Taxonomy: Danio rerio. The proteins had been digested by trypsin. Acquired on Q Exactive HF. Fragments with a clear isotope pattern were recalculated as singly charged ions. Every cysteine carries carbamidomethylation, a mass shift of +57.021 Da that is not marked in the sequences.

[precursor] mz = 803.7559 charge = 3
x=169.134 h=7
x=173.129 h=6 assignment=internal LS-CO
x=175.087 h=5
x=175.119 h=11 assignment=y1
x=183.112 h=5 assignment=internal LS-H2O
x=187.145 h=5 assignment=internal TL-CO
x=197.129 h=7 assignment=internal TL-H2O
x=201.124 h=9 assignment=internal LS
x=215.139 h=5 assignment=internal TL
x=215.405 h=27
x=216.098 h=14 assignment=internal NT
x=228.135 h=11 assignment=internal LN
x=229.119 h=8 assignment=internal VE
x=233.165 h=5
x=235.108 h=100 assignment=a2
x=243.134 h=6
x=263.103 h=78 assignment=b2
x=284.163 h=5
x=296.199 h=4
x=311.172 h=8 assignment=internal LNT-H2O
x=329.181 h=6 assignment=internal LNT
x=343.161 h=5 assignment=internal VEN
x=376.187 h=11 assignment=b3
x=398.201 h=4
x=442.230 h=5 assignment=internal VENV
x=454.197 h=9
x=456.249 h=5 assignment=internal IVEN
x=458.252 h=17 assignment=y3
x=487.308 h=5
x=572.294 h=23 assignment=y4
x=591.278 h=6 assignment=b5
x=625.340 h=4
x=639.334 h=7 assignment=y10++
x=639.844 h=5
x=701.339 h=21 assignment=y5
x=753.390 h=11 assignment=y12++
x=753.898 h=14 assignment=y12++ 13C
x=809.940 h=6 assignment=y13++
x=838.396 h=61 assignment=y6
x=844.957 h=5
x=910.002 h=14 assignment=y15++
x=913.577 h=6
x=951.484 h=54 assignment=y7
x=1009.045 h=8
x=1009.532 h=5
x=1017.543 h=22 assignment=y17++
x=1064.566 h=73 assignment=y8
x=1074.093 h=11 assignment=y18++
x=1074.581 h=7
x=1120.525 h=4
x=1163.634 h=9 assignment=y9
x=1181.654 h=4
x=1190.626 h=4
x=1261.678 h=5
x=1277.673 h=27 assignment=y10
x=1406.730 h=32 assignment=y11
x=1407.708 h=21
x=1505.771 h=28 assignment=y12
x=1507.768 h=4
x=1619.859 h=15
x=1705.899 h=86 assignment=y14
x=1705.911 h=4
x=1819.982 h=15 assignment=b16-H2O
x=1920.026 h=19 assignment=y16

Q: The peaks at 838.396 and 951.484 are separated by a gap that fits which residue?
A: The difference is 113.088, which corresponds to leucine or isoleucine (L/I), residue mass 113.084.

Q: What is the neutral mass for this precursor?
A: 2408.246 Da, i.e. (m/z − 1.00728) × 3.

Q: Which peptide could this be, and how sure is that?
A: DFLNTLSIVENVILHENPWR, probability 0.99

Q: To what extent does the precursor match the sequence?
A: Calc. m/z 803.7569, error -1.2 ppm.

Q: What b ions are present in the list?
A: b2, b3 and b5.